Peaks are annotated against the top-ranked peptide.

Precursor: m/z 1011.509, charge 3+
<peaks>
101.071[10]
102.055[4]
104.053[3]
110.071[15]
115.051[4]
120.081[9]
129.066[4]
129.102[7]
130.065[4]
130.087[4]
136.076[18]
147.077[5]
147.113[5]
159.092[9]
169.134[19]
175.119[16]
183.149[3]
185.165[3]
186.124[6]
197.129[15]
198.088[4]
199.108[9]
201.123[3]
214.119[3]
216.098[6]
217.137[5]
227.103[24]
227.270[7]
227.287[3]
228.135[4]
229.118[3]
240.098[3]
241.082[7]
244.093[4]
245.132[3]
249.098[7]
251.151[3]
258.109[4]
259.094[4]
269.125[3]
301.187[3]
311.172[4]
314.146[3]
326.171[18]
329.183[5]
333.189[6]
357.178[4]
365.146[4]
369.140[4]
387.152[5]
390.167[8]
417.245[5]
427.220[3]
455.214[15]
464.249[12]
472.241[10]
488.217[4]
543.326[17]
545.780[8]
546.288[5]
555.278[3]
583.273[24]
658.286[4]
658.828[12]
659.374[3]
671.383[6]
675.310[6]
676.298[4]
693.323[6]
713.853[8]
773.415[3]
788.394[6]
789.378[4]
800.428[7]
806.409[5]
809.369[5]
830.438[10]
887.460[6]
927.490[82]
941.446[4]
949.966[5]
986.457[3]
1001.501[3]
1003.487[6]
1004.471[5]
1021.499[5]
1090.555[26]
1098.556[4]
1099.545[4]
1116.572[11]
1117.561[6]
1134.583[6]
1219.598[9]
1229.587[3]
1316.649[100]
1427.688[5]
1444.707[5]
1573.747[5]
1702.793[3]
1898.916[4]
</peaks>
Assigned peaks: {"175.119": "y1", "417.245": "y3", "546.288": "y4", "659.374": "y5", "773.415": "y6", "830.438": "y7", "927.490": "y8", "464.249": "y8^2", "1090.555": "y9", "545.780": "y9^2", "1219.598": "y10", "1316.649": "y11", "658.828": "y11^2", "1444.707": "y12", "1573.747": "y13", "1702.793": "y14", "1898.916": "y16", "949.966": "y16^2", "216.098": "b3", "329.183": "b4", "693.323": "b7", "806.409": "b8", "1021.499": "b10", "1134.583": "b11", "1427.688": "y12-NH3", "713.853": "y12-H2O^2", "941.446": "y16-NH3^2", "198.088": "b3-H2O", "311.172": "b4-H2O", "675.310": "b7-H2O", "676.298": "b7-NH3", "788.394": "b8-H2O", "789.378": "b8-NH3", "1003.487": "b10-H2O", "1004.471": "b10-NH3", "1116.572": "b11-H2O", "1117.561": "b11-NH3", "301.187": "a4", "169.134": "internal-PV-CO", "197.129": "internal-PV", "199.108": "internal-PE-CO", "201.123": "internal-IS", "227.103": "internal-PE", "228.135": "internal-IN", "229.118": "internal-VE", "240.098": "internal-EQ-H2O", "241.082": "internal-EE-H2O", "258.109": "internal-EQ", "259.094": "internal-EE", "269.125": "internal-PGN", "326.171": "internal-PVE", "357.178": "internal-NLE", "365.146": "internal-SNY", "369.140": "internal-EEQ-H2O", "387.152": "internal-EEQ", "390.167": "internal-PEY", "455.214": "internal-PVEE", "583.273": "internal-PVEEQ", "658.286": "internal-PEYPGN", "101.071": "Imm-Q", "102.055": "Imm-E", "136.076": "Imm-Y"}
Potential peptides:
1. GTGISNYINTIPVEEQPEYPGNLELER: strong, 90%
Modifications: none | Calculated mass: 3031.4775 Da | Matched intensity: 76% | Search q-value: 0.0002 | Neutral mass: 3031.505 Da | Residues whose order the peaks leave open: G1-G3, S5-Y7, N9-T10, P12-V13, L25-E26

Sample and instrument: Protease: trypsin. The experiment used HCD for fragmentation.